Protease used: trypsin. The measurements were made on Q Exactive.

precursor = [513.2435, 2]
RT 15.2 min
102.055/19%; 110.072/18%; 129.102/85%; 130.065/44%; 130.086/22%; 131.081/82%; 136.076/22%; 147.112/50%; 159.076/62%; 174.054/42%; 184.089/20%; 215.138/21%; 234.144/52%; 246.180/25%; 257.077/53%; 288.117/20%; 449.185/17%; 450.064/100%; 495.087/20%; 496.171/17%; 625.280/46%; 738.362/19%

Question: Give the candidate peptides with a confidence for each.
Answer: {"SAEIEFDSK": "99%"}

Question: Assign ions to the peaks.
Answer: 147.112 is y1, 234.144 is y2, 625.280 is y5, 738.362 is y6, 159.076 is b2, 288.117 is b3, 129.102 is y1-H2O, 130.086 is y1-NH3, 131.081 is a2, 102.055 is E immonium

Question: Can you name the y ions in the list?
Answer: y1, y2, y5 and y6.

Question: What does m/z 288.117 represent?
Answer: m/z 288.117 is labelled b3, which refers to the first 3 residues (SAE), charge 1+.